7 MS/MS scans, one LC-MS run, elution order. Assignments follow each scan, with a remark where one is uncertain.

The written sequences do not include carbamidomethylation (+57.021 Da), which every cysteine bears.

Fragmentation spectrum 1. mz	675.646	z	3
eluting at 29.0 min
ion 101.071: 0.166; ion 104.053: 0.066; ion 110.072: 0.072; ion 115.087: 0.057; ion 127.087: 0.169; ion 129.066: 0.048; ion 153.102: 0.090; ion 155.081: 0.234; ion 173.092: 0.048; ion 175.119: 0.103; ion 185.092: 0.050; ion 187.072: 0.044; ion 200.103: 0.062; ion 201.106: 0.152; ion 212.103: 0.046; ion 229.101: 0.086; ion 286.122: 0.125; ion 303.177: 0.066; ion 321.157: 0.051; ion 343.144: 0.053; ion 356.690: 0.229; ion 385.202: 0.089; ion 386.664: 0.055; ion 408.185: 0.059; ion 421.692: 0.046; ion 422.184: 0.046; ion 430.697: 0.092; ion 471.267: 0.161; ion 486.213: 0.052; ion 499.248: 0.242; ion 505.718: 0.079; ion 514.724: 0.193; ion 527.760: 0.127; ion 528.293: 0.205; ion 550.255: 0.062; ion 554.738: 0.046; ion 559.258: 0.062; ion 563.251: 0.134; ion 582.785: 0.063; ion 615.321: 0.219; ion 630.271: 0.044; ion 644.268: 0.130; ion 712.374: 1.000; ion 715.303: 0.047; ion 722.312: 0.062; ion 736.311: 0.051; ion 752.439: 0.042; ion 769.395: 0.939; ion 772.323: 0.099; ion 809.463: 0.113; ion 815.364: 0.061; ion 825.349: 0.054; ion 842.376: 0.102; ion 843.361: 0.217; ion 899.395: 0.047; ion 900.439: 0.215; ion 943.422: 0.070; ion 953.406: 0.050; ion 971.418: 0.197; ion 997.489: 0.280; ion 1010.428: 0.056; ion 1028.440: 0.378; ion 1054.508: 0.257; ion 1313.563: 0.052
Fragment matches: {"y1": 175.119, "y3": 303.177, "y5": 471.267, "y6": 528.293, "y7": 615.321, "y8": 712.374, "y8++": 356.690, "y9": 769.395, "y9++": 385.202, "y10": 900.439, "y11": 997.489, "y11++": 499.248, "y12": 1054.508, "y12++": 527.760, "b2": 187.072, "b6": 644.268, "b7": 715.303, "b8": 772.323, "b8++": 386.664, "b9": 843.361, "b9++": 422.184, "b10": 971.418, "b10++": 486.213, "b11": 1028.440, "b11++": 514.724, "b12++": 563.251, "b14": 1313.563, "y13-H2O++": 582.785, "b9-H2O": 825.349, "b10-H2O": 953.406, "b11-H2O": 1010.428, "b11-H2O++": 505.718, "b12-NH3++": 554.738, "a9": 815.364, "a10": 943.422, "internal GP-CO": 127.087, "internal AG": 129.066, "internal GP": 155.081, "internal PS": 185.092, "internal AQ": 200.103, "internal PM-CO": 201.106, "internal PM": 229.101, "internal GPM": 286.122, "internal GPMG": 343.144, "imm. Q": 101.071, "imm. M": 104.053}
Ranking:
#1 Q[+0.9840]GDRGEAGAQGPMGPSGPAGAR (85%)
Cleavages seen: 15 of 21; Protein: Collagen alpha-1(II) chain (Col2a1, P28481); Organism: Mus musculus

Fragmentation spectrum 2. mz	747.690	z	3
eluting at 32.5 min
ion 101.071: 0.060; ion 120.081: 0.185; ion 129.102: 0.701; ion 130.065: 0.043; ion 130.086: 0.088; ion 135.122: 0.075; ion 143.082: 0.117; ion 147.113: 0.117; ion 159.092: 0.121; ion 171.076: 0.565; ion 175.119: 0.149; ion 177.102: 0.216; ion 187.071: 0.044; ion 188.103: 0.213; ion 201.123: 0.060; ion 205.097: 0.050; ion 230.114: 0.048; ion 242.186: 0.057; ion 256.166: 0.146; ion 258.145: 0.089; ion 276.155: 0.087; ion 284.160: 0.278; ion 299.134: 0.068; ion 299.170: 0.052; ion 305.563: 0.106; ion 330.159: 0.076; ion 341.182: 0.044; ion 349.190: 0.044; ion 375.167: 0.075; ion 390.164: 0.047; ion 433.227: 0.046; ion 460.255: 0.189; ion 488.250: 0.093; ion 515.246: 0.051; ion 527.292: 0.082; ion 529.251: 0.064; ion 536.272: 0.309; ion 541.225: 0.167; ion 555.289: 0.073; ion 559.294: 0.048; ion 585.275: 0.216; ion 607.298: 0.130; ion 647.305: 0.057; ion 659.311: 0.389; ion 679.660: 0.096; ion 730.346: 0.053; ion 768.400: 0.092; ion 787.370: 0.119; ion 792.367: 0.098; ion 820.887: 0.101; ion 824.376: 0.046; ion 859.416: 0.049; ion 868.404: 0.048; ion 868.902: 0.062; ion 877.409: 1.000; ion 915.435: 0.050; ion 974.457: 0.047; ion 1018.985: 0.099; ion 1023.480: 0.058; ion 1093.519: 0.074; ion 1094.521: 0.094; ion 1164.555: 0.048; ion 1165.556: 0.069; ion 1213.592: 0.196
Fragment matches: {"y1": 175.119, "y7": 659.311, "y7++": 330.159, "y8": 730.346, "y9": 787.370, "y10": 915.435, "y13": 1213.592, "y13++": 607.298, "y17++": 792.367, "y18++": 820.887, "y19++": 877.409, "y22++": 1018.985, "y22+++": 679.660, "b2": 205.097, "b4": 375.167, "b5": 488.250, "y19-H2O++": 868.404, "a2": 177.102, "a5": 460.255, "internal P[+15.9949]GL": 284.160, "internal GPSG": 299.134, "internal P[+15.9949]GK": 299.170, "internal GLP[+15.9949]G": 341.182, "internal P[+15.9949]GPSGE": 541.225, "internal P[+15.9949]GKQGA": 555.289, "imm. Q": 101.071, "imm. F": 120.081, "y19-H2O++ isotope": 868.902}
Ranking:
#1 GFP[+15.9949]GLP[+15.9949]GPSGEP[+15.9949]GKQGAPGASGDR (75%)

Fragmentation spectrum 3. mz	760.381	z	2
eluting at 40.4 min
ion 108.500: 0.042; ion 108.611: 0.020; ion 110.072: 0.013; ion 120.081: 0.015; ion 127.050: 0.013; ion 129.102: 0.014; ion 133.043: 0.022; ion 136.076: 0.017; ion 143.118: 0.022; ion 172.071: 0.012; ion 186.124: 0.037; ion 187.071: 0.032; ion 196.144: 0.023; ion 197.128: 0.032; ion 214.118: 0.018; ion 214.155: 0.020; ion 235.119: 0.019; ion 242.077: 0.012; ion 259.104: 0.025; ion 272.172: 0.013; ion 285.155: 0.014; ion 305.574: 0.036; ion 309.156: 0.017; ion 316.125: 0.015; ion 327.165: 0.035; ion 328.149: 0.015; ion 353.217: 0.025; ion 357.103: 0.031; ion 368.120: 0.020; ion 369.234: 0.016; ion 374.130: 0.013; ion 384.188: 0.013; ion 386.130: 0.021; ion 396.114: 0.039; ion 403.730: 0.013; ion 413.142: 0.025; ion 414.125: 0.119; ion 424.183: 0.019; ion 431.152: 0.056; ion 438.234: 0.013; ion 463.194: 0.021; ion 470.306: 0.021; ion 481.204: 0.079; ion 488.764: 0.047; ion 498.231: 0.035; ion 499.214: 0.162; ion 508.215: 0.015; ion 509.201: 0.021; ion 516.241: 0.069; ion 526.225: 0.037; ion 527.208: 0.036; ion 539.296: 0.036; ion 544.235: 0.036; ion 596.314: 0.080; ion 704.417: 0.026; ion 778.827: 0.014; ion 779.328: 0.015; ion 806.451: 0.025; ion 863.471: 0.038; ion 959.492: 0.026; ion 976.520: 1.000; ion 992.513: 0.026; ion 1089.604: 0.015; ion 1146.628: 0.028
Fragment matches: {"y2": 272.172, "y5": 539.296, "y6": 596.314, "y8": 806.451, "y8++": 403.730, "y9": 863.471, "y10": 976.520, "y10++": 488.764, "y11": 1089.604, "y12": 1146.628, "b4": 374.130, "b5": 431.152, "b6": 544.235, "y10-NH3": 959.492, "b3-H2O": 242.077, "b4-NH3": 357.103, "b5-H2O": 413.142, "b5-NH3": 414.125, "b6-H2O": 526.225, "b6-NH3": 527.208, "a6": 516.241, "internal NG": 172.071, "internal GSN": 259.104, "internal NGI": 285.155, "internal GSNG": 316.125, "internal P[+15.9949]GPIG": 438.234}
Ranking:
#1 DGSNGIP[+15.9949]GPIGPP[+15.9949]GPR (70%)

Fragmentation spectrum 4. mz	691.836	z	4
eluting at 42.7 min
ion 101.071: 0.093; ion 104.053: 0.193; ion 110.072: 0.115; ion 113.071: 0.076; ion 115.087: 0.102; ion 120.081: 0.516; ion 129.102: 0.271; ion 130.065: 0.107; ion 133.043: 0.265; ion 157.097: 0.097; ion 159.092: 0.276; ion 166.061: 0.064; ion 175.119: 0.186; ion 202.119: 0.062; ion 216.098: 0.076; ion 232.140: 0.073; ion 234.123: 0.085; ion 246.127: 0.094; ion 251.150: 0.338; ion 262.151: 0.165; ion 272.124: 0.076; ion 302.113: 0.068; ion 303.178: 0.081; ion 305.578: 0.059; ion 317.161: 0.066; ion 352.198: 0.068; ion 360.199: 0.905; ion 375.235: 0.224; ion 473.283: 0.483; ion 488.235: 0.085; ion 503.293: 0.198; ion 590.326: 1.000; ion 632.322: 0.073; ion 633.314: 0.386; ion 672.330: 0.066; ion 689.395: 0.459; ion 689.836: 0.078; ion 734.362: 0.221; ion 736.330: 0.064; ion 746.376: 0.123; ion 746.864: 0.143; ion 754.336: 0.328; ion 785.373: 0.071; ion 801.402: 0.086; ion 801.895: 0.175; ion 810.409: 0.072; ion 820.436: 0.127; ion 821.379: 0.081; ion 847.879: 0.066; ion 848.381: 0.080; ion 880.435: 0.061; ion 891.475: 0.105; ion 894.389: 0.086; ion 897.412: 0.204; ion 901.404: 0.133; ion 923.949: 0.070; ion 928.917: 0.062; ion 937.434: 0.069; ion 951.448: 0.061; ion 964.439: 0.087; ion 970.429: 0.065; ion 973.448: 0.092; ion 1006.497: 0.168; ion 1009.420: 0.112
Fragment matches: {"y1": 175.119, "y2": 262.151, "y3": 375.235, "y4": 503.293, "y5": 590.326, "y6": 689.395, "y7": 820.436, "y8": 891.475, "y9": 1006.497, "y11++": 632.322, "y12++": 689.836, "y13++": 746.376, "b2": 251.150, "b3": 352.198, "b7": 754.336, "b8": 901.404, "b16++": 937.434, "y14-H2O++": 801.895, "y15-NH3++": 880.435, "y16-NH3++": 923.949, "b7-H2O": 736.330, "b9-H2O": 970.429, "b16-NH3++": 928.917, "b17-NH3++": 964.439, "internal SQ": 216.098, "imm. Q": 101.071, "imm. M": 104.053, "imm. H": 110.072, "imm. F": 120.081}
Ranking:
#1 LHTESGEFSRQ[+0.9840]LDEKDAMVSQLSR (80%)
#2 LHTESGEFSRQLDEKDAMVSQLSR picked at isotope +1 (10%)
The extra dalton could be deamidation or an isotope peak.
Protein: Myosin-4 (Myh4, Q5SX39); Organism: Mus musculus

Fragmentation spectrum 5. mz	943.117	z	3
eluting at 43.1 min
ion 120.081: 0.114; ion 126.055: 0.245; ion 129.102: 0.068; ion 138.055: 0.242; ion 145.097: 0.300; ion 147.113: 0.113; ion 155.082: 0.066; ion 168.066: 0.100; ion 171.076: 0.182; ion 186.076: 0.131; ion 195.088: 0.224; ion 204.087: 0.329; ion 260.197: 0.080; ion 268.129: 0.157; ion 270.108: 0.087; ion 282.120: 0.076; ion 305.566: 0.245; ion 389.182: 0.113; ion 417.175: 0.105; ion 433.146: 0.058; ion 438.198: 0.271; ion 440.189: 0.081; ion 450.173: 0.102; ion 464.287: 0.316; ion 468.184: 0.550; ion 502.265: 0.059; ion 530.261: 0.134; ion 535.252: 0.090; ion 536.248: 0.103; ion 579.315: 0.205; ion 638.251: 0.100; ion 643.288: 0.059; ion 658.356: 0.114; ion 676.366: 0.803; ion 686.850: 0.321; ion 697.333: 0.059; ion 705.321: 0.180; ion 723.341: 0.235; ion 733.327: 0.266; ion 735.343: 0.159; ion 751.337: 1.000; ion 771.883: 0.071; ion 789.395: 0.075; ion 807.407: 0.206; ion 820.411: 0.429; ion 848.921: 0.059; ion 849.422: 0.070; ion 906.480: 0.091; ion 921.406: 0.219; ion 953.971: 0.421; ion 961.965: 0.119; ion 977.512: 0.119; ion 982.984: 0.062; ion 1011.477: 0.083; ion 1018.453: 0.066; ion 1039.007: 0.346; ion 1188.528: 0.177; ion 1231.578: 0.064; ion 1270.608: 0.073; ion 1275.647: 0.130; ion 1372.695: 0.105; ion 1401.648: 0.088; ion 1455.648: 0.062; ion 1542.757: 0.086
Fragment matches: {"y1": 147.113, "y2": 260.197, "y4": 464.287, "y5": 579.315, "y6": 676.366, "y7": 807.407, "y8": 906.480, "y9": 977.512, "y12": 1275.647, "y13": 1372.695, "y13++": 686.850, "y15": 1542.757, "y15++": 771.883, "y16++": 820.411, "y17++": 848.921, "y19++": 953.971, "y21++": 1039.007, "b2": 195.088, "b3": 282.120, "b5": 468.184, "b7": 638.251, "b8": 751.337, "b10": 921.406, "b11": 1018.453, "b13": 1188.528, "b14++": 643.288, "b16": 1455.648, "y1-H2O": 129.102, "y6-H2O": 658.356, "y7-H2O": 789.395, "b5-H2O": 450.173, "b8-H2O": 733.327, "a5": 440.189, "a8": 723.341, "internal GP": 155.082, "internal P[+15.9949]G": 171.076, "internal P[+15.9949]GP": 268.129, "internal PDG": 270.108, "internal PDGF": 417.175, "internal P[+15.9949]GPP[+15.9949]G": 438.198, "internal PDGFI": 530.261, "internal P[+15.9949]GPP[+15.9949]GP": 535.252, "imm. F": 120.081, "y17++ isotope": 849.422}
Ranking:
#1 GHSGEP[+15.9949]GLP[+15.9949]GPP[+15.9949]GPP[+15.9949]GPP[+15.9949]GQAVMPDGFIK (70%)

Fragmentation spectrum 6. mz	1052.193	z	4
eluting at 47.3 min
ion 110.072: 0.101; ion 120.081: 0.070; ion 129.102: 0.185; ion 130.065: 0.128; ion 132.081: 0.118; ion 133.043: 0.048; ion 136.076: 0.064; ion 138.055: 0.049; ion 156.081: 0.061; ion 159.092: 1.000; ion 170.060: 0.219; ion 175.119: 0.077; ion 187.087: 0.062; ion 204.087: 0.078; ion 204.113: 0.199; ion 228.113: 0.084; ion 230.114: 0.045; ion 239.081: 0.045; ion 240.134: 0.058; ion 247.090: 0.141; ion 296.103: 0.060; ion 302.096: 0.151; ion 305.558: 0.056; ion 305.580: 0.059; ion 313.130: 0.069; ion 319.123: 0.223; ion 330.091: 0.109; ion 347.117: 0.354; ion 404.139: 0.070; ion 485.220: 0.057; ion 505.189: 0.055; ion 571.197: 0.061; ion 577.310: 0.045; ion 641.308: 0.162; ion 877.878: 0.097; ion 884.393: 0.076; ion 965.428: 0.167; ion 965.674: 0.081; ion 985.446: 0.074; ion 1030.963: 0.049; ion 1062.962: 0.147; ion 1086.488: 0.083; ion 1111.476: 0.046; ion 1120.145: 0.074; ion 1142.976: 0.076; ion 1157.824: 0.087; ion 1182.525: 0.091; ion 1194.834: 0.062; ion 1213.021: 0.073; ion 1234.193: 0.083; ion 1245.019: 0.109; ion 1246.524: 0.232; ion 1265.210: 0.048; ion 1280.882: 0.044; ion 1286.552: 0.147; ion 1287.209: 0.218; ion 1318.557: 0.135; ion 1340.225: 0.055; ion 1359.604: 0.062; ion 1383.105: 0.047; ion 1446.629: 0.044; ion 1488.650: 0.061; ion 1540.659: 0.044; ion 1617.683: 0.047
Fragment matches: {"y1": 175.119, "y3": 485.220, "y5": 641.308, "y7": 884.393, "y8": 985.446, "y9": 1086.488, "y10": 1246.524, "y11": 1359.604, "y12": 1488.650, "y13": 1617.683, "y14++": 877.878, "y18++": 1062.962, "y19++": 1142.976, "y21++": 1245.019, "y22++": 1318.557, "y24++": 1446.629, "y33+++": 1286.552, "b2": 347.117, "b3": 404.139, "b4": 505.189, "y5-CH4SO": 577.310, "y10-CH4SO": 1182.525, "y18-CH4SO++": 1030.963, "y21-CH4SO++": 1213.021, "a2": 319.123, "internal TQ": 230.114, "internal DAD": 302.096, "imm. H": 110.072, "imm. F": 120.081, "imm. C(cam)": 133.043, "imm. Y": 136.076, "imm. W": 159.092}
Ranking:
#1 WCGTTQNYDADQKFGFCPMAAHEEICTTNEGVM[+15.9949]YR picked at isotope +2 (95%)
Cleavages seen: 19 of 34; Protein: Fibronectin (Fn1, P11276); Organism: Mus musculus

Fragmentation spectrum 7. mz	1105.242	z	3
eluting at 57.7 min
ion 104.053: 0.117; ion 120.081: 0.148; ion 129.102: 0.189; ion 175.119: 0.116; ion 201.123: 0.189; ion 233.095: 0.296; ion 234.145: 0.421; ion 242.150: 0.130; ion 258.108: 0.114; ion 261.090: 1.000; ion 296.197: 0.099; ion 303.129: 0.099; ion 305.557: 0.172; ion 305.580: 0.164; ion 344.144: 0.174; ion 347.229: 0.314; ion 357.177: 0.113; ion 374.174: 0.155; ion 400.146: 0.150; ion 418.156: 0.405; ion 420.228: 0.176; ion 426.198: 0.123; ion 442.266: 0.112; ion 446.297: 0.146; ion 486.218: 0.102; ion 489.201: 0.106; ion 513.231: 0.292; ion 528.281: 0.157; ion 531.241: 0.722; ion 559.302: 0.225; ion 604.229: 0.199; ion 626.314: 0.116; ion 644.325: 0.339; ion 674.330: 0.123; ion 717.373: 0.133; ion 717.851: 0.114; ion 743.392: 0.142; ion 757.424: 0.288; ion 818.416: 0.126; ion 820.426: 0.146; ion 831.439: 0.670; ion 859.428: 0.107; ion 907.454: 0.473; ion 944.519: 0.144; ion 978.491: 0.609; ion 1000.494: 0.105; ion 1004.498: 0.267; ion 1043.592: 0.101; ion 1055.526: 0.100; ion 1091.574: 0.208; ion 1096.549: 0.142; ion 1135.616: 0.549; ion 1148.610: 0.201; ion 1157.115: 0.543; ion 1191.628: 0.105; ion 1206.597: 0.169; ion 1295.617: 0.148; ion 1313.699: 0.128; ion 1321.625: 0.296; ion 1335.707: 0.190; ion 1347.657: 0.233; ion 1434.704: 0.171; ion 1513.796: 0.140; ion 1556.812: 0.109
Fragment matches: {"y3": 420.228, "y8": 831.439, "y9": 944.519, "y10": 1043.592, "b5": 418.156, "b6": 531.241, "b7": 644.325, "b8": 743.392, "b10": 1000.494, "y1-H2O": 129.102, "b5-H2O": 400.146, "b6-H2O": 513.231, "b7-H2O": 626.314, "internal GAL": 242.150, "internal SSGA": 303.129, "internal VQE": 357.177, "internal PPSFV": 528.281, "imm. F": 120.081}
Ranking:
#1 DSSGALIVQEPPSFVTKPGSRDVLPGSAVCLK picked at isotope +2 (85%)
#2 DSSGALIVQ[+0.9840]EPPSFVTKPGSRDVLPGSAVCLK picked at isotope +1 (5%)
The extra dalton could be deamidation or an isotope peak.
Cleavages seen: 9 of 31; Protein: Titin (Ttn, A2ASS6); Organism: Mus musculus

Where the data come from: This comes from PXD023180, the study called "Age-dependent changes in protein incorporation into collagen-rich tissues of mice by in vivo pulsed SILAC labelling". Sample species: Mus musculus. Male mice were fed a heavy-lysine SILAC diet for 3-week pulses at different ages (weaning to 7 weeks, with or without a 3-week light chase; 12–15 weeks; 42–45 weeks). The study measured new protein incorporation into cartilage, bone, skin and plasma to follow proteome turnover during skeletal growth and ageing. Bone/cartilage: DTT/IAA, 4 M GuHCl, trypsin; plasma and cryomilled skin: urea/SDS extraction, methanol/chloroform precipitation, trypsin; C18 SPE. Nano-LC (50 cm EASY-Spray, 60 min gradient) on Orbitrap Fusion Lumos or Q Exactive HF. Experimental condition: treatment: pulsed SILAC heavy lysine diet. The proteins had been digested by trypsin. MS/MS fragmentation: HCD.